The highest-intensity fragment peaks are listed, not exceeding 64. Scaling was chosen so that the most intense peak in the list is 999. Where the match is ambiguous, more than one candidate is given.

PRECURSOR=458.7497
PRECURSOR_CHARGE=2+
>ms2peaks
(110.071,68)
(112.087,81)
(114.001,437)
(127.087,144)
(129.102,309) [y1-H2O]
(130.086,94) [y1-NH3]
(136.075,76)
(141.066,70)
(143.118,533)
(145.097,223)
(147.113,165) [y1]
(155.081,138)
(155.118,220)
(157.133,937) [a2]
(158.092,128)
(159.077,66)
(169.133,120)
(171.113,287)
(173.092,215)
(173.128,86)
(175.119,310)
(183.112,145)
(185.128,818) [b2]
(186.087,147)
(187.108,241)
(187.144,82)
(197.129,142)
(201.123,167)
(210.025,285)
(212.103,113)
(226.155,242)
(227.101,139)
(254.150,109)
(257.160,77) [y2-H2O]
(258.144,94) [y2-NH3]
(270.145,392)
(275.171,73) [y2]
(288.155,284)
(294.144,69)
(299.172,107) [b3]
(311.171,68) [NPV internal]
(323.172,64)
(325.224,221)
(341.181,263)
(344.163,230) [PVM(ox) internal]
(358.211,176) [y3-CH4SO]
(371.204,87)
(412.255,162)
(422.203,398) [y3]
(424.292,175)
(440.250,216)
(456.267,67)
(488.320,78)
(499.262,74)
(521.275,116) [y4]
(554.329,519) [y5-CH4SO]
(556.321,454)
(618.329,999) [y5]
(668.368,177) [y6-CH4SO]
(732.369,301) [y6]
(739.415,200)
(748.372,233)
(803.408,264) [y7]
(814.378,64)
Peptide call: IANPVM(ox)QK, probability 99%
Modifications: oxidation on M6
Elemental formula: C39H69N11O12S
Calculated monoisotopic mass: 915.4848 Da
Residues whose order the peaks leave open: none

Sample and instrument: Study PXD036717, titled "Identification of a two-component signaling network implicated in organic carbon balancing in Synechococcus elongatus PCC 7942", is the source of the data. Sample from Synechococcus elongatus PCC 7942 = FACHB-805. The sample: strain: PCC 7942; material: cells; genotype: sucrose export strain (CscB-SPS); extract: streptavidin-enriched biotinylated proteins; comparison: ManS-APEX2 bait versus parent strain without fusion. Protease: trypsin. The measurements were made on Q Exactive. Peaks come from MaxQuant's processed lists, in which most multiply charged fragments are given as 1+.